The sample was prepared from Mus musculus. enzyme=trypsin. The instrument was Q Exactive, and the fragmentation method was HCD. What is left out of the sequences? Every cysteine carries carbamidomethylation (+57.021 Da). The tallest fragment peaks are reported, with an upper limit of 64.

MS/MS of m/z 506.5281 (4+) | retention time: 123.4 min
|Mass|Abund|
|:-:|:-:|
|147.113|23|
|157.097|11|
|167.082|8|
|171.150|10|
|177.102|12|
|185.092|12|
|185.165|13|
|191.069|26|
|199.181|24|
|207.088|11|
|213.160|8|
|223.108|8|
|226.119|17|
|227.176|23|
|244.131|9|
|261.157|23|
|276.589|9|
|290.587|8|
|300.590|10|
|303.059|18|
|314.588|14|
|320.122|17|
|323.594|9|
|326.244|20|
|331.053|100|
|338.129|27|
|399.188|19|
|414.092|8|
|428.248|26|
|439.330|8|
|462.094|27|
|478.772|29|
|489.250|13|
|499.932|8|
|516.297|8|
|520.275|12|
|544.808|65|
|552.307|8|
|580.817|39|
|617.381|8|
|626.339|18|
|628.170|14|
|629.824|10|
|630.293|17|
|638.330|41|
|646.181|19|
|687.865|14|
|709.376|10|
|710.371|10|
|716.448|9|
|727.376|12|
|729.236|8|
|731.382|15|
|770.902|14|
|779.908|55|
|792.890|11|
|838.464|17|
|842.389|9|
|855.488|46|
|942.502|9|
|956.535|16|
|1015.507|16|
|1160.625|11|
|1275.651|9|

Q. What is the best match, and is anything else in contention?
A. IIVIMDSYGSDLVERGKK
Assignment confidence: 0.99

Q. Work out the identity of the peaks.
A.
ion	m/z
y(1)	147.11
y(6)	716.45
y(9)(2+)	516.30
y(10)(2+)	544.81
y(11)(2+)	626.34
y(13)(2+)	727.38
y(14)(2+)	792.89
b(2)	227.18
b(3)	326.24
b(4)	439.33
a(2)	199.18

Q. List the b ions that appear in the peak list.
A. b2, b3 and b4.